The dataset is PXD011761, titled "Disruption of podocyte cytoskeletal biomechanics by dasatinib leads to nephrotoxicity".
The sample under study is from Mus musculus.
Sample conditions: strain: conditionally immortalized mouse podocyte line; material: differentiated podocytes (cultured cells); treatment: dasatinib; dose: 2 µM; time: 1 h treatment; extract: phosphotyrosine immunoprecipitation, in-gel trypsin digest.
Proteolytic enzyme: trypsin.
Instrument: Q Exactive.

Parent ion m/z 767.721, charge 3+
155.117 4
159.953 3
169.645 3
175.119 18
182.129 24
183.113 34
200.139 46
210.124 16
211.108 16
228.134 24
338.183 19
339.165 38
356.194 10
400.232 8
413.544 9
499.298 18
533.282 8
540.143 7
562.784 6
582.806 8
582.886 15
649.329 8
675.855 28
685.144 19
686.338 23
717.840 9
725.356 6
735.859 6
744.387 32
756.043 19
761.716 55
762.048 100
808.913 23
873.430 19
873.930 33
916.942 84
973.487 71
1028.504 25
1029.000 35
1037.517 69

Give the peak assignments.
{"y1": 175.119, "a2": 200.139, "b2-18": 210.124, "b2-17": 211.108, "b2": 228.134, "b3-18": 338.183, "b3-17": 339.165, "b3": 356.194, "y7^2": 400.232, "y4": 499.298, "y9^2": 533.282, "y16^3": 649.329, "y11^2": 675.855, "y12^2": 744.387, "parent-18^3": 761.716, "parent-17^3": 762.048, "y13^2": 808.913, "y14^2": 873.430, "y14^2 isotope": 873.930, "y15^2": 916.942, "y16^2": 973.487, "y17-18^2": 1028.504, "y17-17^2": 1029.000, "y17^2": 1037.517}

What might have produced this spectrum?
QVQLSEEHWVHESGRPVQR
ID confidence: firm